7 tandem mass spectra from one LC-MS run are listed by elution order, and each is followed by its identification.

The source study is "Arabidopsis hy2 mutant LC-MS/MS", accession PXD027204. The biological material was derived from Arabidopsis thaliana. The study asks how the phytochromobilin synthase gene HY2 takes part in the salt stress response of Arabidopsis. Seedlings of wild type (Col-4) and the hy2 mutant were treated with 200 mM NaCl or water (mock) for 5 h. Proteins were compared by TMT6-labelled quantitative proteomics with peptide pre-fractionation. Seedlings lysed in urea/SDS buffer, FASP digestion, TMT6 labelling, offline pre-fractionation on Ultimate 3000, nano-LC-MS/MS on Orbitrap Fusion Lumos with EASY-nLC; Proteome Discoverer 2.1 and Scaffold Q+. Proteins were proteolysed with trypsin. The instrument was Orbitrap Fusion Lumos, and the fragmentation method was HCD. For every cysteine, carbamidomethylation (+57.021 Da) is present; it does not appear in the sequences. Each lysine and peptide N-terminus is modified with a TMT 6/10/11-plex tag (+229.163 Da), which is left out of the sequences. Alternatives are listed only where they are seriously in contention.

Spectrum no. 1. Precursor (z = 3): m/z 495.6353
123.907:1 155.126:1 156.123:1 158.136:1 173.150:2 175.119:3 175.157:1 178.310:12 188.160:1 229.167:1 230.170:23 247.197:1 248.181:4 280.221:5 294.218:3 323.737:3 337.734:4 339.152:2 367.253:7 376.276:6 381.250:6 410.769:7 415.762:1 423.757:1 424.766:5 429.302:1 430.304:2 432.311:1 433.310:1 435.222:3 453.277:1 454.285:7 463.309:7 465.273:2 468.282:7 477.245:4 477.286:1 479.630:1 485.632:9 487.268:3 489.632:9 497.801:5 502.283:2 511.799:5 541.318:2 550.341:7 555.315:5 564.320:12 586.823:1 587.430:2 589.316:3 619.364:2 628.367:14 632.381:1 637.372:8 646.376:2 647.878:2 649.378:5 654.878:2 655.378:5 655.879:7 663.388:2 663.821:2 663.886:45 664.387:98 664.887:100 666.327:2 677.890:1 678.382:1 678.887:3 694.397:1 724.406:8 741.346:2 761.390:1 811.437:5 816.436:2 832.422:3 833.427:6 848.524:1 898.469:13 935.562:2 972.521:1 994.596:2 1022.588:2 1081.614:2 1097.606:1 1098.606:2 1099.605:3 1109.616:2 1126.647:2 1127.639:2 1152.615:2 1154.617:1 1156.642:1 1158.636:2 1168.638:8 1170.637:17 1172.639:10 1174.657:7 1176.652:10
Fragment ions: 230.170 is whole tag | 294.218 is b1++ | 337.734 is b2++ | 376.276 is y1 | 381.250 is b3++ | 415.762 is b4-H2O++ | 424.766 is b4++ | 463.309 is y2 | 468.282 is b5++ | 489.632 is precursor-H2O+++ | 511.799 is b6++ | 550.341 is y3 | 555.315 is b7++ | 587.430 is b1 | 619.364 is y4-H2O | 637.372 is y4 | 724.406 is y5 | 811.437 is y6 | 848.524 is b4 | 898.469 is y7 | 935.562 is b5 | 994.596 is a6 | 1022.588 is b6 | 1109.616 is b7
Shortlist:
1) KSSSSSSK	99%

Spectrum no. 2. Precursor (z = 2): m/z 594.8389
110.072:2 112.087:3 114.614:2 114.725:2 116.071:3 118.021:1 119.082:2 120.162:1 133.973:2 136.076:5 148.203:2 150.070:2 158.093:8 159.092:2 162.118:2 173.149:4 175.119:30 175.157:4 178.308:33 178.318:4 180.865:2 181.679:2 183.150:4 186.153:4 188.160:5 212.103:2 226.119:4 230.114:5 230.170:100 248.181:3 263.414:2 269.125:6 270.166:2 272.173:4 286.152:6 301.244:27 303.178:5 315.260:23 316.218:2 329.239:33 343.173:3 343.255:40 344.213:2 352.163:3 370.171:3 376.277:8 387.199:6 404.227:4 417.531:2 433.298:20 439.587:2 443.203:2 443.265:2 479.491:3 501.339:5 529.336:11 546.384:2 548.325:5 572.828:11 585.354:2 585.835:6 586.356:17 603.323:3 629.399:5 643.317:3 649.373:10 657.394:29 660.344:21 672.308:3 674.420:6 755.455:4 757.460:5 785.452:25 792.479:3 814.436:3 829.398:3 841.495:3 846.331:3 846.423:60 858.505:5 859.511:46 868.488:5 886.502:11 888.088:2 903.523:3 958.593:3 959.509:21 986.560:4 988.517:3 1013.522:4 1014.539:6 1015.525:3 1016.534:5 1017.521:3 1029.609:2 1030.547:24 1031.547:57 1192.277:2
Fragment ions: 112.087 is immonium R-NH3 | 158.093 is y1-NH3 | 159.092 is immonium W | 175.119 is y1 | 230.170 is whole tag | 286.152 is y2-NH3 | 303.178 is y2 | 315.260 is a1 | 343.255 is b1 | 387.199 is y3-NH3 | 404.227 is y3 | 443.203 is internal WGAQ | 501.339 is a2 | 529.336 is b2 | 585.835 is precursor-H2O++ | 586.356 is b3 | 603.323 is y5 | 629.399 is a4 | 643.317 is y6-NH3 | 657.394 is b4 | 660.344 is y6 | 757.460 is a5 | 785.452 is b5 | 829.398 is y7-NH3 | 846.423 is y7 | 858.505 is a6 | 868.488 is b6-H2O | 886.502 is b6
Shortlist:
1) LWGAQTQR	99%

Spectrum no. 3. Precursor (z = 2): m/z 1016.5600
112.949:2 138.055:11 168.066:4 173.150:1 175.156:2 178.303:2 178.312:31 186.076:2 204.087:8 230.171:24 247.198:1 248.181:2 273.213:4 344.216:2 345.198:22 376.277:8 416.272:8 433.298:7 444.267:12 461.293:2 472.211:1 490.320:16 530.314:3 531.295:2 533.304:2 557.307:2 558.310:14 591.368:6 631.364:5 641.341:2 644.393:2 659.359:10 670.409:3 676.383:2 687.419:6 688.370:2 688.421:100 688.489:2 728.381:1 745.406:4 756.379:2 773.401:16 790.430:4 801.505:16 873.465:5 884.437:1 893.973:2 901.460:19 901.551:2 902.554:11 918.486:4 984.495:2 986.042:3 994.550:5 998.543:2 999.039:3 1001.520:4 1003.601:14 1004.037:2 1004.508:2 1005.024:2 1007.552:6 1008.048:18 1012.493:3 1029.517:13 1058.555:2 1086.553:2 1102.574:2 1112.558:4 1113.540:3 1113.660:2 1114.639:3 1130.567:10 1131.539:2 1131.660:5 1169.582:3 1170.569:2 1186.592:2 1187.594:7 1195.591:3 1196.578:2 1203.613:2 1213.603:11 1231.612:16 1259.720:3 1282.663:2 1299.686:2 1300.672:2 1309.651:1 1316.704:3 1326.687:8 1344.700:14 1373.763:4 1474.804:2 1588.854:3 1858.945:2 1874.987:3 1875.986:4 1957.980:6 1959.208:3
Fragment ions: 230.171 is whole tag | 345.198 is b1 | 376.277 is y1 | 416.272 is a2 | 433.298 is y2 | 444.267 is b2 | 490.320 is y3 | 530.314 is a3 | 558.310 is b3 | 591.368 is y4 | 631.364 is a4 | 659.359 is b4 | 670.409 is y5-H2O | 688.421 is y5 | 745.406 is a5 | 756.379 is b5-NH3 | 773.401 is b5 | 801.505 is y6 | 873.465 is a6 | 884.437 is b6-NH3 | 901.460 is b6 | 902.554 is y7 | 1001.520 is a7 | 1003.601 is y8 | 1007.552 is precursor-H2O++ | 1008.048 is precursor-NH3++ | 1012.493 is b7-NH3 | 1029.517 is b7 | 1102.574 is a8 | 1112.558 is b8-H2O | 1113.540 is b8-NH3 | 1114.639 is y9-NH3 | 1130.567 is b8 | 1131.660 is y9 | 1203.613 is a9 | 1213.603 is b9-H2O | 1231.612 is b9 | 1259.720 is y10 | 1316.704 is a10 | 1326.687 is b10-H2O | 1344.700 is b10 | 1373.763 is y11 | 1474.804 is y12 | 1588.854 is y13
Shortlist:
1) DVNTNQQTTLPTGGK	99%

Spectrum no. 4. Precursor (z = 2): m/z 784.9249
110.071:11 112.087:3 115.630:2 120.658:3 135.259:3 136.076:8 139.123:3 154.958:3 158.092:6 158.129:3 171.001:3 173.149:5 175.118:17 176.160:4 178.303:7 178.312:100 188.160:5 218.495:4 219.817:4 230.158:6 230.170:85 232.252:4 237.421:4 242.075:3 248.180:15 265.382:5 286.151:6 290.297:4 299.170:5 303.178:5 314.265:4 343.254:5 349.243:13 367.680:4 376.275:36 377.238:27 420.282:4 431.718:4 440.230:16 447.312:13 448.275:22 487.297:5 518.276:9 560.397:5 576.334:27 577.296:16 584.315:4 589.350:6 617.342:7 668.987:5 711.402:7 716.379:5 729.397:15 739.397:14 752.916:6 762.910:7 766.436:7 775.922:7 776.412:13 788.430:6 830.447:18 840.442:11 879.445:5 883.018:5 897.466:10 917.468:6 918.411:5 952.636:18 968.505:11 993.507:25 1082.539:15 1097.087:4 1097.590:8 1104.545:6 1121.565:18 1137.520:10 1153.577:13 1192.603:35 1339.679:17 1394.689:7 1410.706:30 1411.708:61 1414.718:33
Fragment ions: 112.087 is immonium R-NH3 | 136.076 is immonium Y | 158.092 is y1-NH3 | 175.118 is y1 | 230.170 is whole tag | 286.151 is y3-NH3 | 299.170 is internal NAI | 303.178 is y3 | 349.243 is a1 | 377.238 is b1 | 420.282 is a2 | 448.275 is b2 | 487.297 is y5 | 576.334 is b3 | 584.315 is y6-NH3 | 711.402 is a4 | 729.397 is y8 | 739.397 is b4 | 775.922 is precursor-H2O++ | 776.412 is precursor-NH3++ | 830.447 is y9 | 840.442 is b5 | 879.445 is b6-H2O | 897.466 is b6 | 968.505 is b7 | 993.507 is y10 | 1082.539 is b8 | 1104.545 is y11-NH3 | 1121.565 is y11 | 1153.577 is b9 | 1192.603 is y12
Shortlist:
1) FAQYTGANAIAGR	99%

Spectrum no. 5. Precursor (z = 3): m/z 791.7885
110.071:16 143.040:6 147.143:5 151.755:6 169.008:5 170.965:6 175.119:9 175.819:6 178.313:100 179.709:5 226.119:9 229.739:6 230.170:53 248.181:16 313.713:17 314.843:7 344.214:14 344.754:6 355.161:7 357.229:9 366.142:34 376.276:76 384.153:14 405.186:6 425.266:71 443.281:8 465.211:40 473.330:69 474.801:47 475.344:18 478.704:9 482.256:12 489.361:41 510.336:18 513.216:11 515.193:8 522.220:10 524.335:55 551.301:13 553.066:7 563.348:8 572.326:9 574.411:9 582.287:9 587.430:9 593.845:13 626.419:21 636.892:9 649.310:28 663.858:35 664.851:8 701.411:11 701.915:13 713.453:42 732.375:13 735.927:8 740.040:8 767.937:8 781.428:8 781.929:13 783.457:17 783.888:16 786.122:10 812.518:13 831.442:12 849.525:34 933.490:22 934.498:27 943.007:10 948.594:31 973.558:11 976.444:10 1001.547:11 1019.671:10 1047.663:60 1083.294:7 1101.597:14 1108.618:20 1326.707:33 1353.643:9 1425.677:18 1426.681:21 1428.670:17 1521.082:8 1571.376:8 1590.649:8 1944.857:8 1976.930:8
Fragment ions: 110.071 is immonium H | 226.119 is internal PQ | 230.170 is whole tag | 313.713 is y3++ | 355.161 is internal PQE | 357.229 is y4++ | 376.276 is y1 | 425.266 is b3++ | 474.801 is b4++ | 489.361 is y2 | 515.193 is internal PQEC | 524.335 is b5++ | 551.301 is y7++ | 587.430 is b1 | 626.419 is y3 | 636.892 is b7++ | 663.858 is y9++ | 701.411 is b8++ | 701.915 is b8++ M+1 | 713.453 is y4 | 781.428 is b9++ | 781.929 is b9++ M+1 | 786.122 is precursor-NH3+++ | 812.518 is y5 | 849.525 is b3 | 934.498 is b12-NH3++ | 943.007 is b12++ | 948.594 is b4 | 1019.671 is a5 | 1047.663 is b5 | 1101.597 is y7 | 1326.707 is y9
Shortlist:
1) KFDVVPQECVSHIK	99%

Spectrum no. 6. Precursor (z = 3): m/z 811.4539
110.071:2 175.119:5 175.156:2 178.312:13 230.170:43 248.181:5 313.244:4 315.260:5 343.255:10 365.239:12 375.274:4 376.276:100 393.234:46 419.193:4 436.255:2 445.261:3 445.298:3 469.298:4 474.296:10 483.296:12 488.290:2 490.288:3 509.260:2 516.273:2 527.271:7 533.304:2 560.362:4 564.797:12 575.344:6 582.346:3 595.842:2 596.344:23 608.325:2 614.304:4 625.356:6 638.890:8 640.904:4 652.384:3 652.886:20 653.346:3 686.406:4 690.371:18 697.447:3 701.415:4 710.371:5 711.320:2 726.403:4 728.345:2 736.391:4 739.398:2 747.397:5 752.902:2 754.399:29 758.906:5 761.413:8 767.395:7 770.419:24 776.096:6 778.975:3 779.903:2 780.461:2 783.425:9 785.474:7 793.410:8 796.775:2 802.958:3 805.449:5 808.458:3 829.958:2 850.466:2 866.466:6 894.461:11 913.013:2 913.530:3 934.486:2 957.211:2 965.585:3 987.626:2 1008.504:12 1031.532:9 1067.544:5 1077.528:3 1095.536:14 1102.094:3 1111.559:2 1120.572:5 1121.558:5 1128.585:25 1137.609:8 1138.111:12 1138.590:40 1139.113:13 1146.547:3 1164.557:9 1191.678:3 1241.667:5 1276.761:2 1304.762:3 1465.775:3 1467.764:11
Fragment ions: 175.119 is y1 | 230.170 is whole tag | 445.261 is b2 | 483.296 is b4++ | 516.273 is y9++ | 533.304 is y5 | 564.797 is y10++ | 596.344 is b6++ | 608.325 is b3 | 652.886 is b7++ | 697.447 is internal KPEL | 701.415 is b8++ | 805.449 is precursor-H2O+++ | 829.958 is b10++ | 913.013 is y14++ | 934.486 is y8 | 965.585 is b4 | 1031.532 is y9 | 1111.559 is y10-NH3 | 1128.585 is y10 | 1191.678 is b6 | 1241.667 is y11 | 1276.761 is a7 | 1304.762 is b7 | 1467.764 is y13
Shortlist:
1) SQYKPELPPCLQGTTVR	99%

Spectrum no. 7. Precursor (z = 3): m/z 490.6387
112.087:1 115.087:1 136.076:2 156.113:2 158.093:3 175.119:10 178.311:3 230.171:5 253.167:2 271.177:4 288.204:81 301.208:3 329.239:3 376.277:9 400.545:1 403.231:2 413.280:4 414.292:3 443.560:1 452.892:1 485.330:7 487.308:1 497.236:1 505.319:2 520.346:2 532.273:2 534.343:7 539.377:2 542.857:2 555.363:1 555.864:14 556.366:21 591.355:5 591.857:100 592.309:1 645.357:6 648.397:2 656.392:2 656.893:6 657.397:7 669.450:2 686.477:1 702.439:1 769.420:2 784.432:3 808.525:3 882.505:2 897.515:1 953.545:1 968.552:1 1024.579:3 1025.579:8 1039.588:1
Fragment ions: 112.087 is immonium R-NH3 | 158.093 is y1-NH3 | 175.119 is y1 | 230.171 is whole tag | 271.177 is y2-NH3 | 288.204 is y2 | 301.208 is b1 | 403.231 is y3 | 413.280 is b6++ | 414.292 is b2 | 485.330 is b3 | 532.273 is y4 | 534.343 is b8++ | 556.366 is b4 | 591.857 is b9++ | 645.357 is y5 | 648.397 is b10++ | 669.450 is b5 | 784.432 is y6-NH3 | 808.525 is b6-NH3 | 897.515 is y7-NH3 | 968.552 is y8-NH3 | 1039.588 is y9-NH3
Shortlist:
1) ALAALRLEDLR	99%